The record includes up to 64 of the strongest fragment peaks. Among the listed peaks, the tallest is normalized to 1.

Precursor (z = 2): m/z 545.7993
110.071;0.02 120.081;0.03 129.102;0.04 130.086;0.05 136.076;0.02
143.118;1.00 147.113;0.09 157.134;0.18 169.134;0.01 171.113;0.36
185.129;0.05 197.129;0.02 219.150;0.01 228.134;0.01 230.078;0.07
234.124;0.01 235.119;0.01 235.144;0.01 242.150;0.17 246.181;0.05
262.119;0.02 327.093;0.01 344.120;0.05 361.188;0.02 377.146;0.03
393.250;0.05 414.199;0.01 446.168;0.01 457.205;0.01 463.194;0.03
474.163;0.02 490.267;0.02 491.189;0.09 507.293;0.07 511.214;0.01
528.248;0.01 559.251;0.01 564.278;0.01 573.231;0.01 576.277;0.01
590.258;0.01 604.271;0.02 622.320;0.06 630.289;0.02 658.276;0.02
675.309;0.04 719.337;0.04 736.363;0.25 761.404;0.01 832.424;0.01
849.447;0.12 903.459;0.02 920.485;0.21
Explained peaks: 120.081 Imm-F; 129.102 y1-H2O; 130.086 y1-NH3; 143.118 a2; 147.113 y1; 157.134 int. IA-CO; 171.113 b2; 185.129 int. IA; 228.134 int. LN; 230.078 int. ND; 234.124 int. NF-CO; 242.150 b3; 246.181 y2; 262.119 int. NF; 344.120 int. NDN; 361.188 int. NFV; 377.146 int. DNF; 393.250 y3; 414.199 int. ALND; 457.205 int. LNDN; 490.267 y4-NH3; 491.189 int. NDNF; 507.293 y4; 622.320 y5; 719.337 y6-NH3; 736.363 y6; 832.424 y7-NH3; 849.447 y7; 903.459 y8-NH3; 920.485 y8
What it could be: {"GIALNDNFVK": 0.99}
Modified residues: none
Molecular formula: C49H79N13O15
Theoretical neutral mass: 1089.5819 Da
Precursor error: +2.0 ppm
Intensity explained: 89%
Backbone bonds with an ion: 8 of 9

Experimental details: Digestion: trypsin. MS2 fragmentation method: HCD.